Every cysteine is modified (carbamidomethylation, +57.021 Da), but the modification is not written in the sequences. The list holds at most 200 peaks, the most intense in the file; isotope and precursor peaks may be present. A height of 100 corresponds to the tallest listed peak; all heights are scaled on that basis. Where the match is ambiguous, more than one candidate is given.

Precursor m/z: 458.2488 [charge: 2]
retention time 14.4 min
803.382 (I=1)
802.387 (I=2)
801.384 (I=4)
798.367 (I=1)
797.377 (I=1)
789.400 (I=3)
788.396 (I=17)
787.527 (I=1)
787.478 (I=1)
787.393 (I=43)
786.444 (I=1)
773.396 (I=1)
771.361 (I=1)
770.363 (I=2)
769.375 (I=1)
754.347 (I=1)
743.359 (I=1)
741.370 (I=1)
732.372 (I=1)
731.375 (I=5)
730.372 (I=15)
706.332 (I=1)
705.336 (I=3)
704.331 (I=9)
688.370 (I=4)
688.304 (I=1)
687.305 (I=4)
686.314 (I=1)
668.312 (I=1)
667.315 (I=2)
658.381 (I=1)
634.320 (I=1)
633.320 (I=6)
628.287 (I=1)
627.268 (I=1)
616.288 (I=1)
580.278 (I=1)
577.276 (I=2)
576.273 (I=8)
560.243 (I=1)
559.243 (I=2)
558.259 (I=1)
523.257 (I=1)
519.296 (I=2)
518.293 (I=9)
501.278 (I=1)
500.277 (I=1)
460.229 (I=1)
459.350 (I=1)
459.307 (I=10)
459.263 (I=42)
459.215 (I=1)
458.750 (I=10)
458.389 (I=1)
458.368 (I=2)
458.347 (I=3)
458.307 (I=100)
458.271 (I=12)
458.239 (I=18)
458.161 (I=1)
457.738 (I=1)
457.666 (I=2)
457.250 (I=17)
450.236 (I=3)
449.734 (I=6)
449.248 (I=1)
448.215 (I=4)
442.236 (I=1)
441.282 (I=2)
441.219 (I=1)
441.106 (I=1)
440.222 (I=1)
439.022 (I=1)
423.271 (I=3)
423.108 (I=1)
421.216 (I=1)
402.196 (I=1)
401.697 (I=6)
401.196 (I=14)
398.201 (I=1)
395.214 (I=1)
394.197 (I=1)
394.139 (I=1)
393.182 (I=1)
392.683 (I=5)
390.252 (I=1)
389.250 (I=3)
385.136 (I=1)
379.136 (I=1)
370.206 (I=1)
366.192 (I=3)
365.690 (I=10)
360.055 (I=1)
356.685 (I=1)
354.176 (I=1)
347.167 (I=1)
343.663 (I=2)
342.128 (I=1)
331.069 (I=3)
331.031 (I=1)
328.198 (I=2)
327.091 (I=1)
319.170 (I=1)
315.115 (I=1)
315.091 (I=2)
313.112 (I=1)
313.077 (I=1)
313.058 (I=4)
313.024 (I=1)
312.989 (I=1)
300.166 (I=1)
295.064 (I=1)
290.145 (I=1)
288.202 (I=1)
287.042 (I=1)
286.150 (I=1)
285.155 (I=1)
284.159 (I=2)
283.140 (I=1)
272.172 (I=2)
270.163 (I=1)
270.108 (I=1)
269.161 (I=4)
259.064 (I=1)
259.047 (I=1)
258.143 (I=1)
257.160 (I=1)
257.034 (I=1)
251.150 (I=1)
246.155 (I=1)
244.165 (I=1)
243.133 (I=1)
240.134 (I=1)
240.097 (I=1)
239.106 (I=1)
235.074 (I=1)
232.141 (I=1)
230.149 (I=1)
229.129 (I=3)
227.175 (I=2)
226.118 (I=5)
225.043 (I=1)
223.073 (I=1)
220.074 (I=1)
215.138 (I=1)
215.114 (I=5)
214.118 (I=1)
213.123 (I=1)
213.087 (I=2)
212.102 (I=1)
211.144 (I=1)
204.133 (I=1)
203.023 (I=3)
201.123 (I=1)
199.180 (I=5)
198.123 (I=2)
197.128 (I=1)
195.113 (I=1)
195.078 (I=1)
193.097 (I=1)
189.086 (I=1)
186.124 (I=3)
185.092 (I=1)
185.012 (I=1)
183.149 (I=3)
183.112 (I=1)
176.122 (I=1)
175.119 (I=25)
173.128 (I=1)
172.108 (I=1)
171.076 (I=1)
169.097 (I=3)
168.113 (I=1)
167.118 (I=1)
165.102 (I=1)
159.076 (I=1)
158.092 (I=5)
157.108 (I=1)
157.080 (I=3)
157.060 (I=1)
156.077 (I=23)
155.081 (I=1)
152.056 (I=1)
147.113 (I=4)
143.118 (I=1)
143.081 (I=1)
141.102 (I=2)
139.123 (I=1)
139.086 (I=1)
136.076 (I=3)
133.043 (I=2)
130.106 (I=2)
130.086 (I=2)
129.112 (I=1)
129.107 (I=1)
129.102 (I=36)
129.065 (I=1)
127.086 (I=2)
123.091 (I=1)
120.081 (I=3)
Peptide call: KGPDETLR, very strong, 99%
Modifications: none | Chemical formula: C38H66N12O14 | Mass error: +1.0 ppm | Share of listed intensity explained: 26% | Source protein: Bifunctional phosphoribosylaminoimidazole carboxylase/phosphoribosylaminoimidazole succinocarboxamide synthetase (PAICS, P22234) | Protein positions: 304-311
Explained peaks: 129.112: Imm-R, 157.108: y1-H2O, 158.092: y1-NH3, 168.113: b2-H2O, 169.097: b2-NH3, 175.119: y1, 176.122: y1 isotope, 186.124: b2, 270.108: int(GPD), 288.202: y2, 342.128: int(PDE), 356.685: y6-H2O++, 365.690: y6++, 366.192: y6++ isotope, 370.206: a4, 389.250: y3, 390.252: y3 isotope, 394.197: y7++, 398.201: b4, 449.734: prec-NH3++, 450.236: prec-NH3++ isotope, 500.277: y4-H2O, 518.293: y4, 519.296: y4 isotope, 616.288: y5-NH3, 628.287: b6, 633.320: y5, 634.320: y5 isotope, 730.372: y6, 731.375: y6 isotope, 732.372: y6 2nd isotope, 741.370: b7, 769.375: y7-H2O, 770.363: y7-NH3, 771.361: y7-NH3 isotope, 787.393: y7, 788.396: y7 isotope, 789.400: y7 2nd isotope

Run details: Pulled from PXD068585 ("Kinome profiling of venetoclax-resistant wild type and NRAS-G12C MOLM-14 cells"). Sample origin: Homo sapiens. Sample conditions: strain: MOLM-14; material: cells; genotype: NRAS G12C; extract: multiplexed kinase inhibitor bead enrichment. The protease here was trypsin. MS2 spectra: HCD, acquired on Q Exactive HF.